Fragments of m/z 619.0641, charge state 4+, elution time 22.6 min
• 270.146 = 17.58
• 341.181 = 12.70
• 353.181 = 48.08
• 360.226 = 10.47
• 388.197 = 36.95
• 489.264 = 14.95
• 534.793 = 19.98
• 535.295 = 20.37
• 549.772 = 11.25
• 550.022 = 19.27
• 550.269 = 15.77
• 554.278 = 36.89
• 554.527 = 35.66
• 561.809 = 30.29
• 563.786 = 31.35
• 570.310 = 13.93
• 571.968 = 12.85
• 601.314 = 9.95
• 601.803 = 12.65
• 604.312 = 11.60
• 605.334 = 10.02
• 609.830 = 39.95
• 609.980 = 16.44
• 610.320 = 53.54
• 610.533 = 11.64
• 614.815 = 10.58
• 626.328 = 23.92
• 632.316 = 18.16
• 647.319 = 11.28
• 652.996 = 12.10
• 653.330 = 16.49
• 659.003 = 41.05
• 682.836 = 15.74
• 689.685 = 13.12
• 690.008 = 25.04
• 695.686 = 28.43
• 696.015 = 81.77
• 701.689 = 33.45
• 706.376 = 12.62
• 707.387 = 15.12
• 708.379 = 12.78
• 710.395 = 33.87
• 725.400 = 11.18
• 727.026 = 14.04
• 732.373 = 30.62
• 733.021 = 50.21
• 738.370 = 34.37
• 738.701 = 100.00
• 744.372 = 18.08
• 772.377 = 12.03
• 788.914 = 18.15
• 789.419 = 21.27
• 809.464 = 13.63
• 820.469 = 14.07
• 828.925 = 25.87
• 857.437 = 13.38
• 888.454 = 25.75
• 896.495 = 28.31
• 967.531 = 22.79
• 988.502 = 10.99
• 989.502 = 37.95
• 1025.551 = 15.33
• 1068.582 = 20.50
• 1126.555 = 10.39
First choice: ELQQFNHLVTHHTYVHENVK, confident, 99%
Elemental formula: C111H165N33O32; Calculated monoisotopic mass: 2472.2298 Da; Precursor mass error: -1.0 ppm; Bond coverage: 16 of 19; Species: Myxococcus xanthus
Marked peaks: 353.181: b3-H2O | 659.003: y16+++ | 989.502: y8 | 701.689: y17+++ | 563.786: y9++ | 732.373: y12++ | 888.454: y7 | 626.328: y5 | 789.419: y13++ isotope | 632.316: y10++ | 788.914: y13++ | 744.372: y18+++ | 609.980: y15+++ | 682.836: y11++ | 707.387: y6-H2O | 489.264: y4 | 857.437: y14++ | 571.968: y14+++ | 708.379: y6-NH3 | 725.400: y6 | 614.815: precursor-NH3++++ | 360.226: y3 | 1126.555: y9

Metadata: Sample: Myxococcus xanthus. Sample details: material: cells; treatment: biotin 100 µM and cephalexin 35 µg/ml; time: 4 h; medium: 1% CTT liquid medium; extract: streptavidin enrichment of biotinylated proteins, on-bead tryptic digest. Protein digestion was performed with trypsin. Precursors were fragmented using HCD; instrument: Orbitrap Exploris 480.